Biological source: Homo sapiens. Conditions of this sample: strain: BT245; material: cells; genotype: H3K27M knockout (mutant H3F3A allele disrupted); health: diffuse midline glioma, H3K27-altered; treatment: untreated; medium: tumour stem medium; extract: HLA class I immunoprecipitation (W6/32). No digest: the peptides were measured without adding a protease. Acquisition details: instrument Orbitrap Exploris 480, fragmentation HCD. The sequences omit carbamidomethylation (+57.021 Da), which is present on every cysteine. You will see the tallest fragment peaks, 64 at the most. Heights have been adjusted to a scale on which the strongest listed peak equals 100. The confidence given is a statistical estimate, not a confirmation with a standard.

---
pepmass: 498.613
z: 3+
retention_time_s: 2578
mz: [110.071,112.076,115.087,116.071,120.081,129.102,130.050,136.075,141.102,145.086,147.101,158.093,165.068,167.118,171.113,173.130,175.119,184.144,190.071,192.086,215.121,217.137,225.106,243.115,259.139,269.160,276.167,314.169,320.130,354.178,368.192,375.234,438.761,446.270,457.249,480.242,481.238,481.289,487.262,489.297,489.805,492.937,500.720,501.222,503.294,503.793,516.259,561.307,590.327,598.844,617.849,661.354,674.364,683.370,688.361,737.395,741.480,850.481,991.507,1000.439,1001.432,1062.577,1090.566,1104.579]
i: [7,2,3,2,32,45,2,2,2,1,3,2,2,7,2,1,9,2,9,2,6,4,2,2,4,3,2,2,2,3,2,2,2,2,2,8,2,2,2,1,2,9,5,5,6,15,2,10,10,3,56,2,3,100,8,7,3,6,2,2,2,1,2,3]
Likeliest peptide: KMIDRIFSGAVTR [firm, 99%]
PTMs: none | Calculated mass: 1492.8184 Da | Matched intensity: 63% | Protein: Serine/threonine-protein phosphatase 2A regulatory subunit B'' subunit beta (PPP2R3B, Q9Y5P8) | Protein's organism: Homo sapiens | Neutral mass: 1492.817 Da
Explained peaks: 175.12: y1, 276.17: y2, 375.23: y3, 446.27: y4, 503.29: y5, 590.33: y6, 737.40: y7, 850.48: y8, 503.79: y9++, 561.31: y10++, 617.85: y11++, 683.37: y12++, 158.09: y1-NH3, 259.14: y2-NH3, 1104.58: y10-NH3, 674.36: y12-H2O++, 243.12: b2-NH3, 314.17: b5-NH3++, 492.94: precursor-NH3+++, 171.11: internal AV, 516.26: internal MIDR, 120.08: immonium F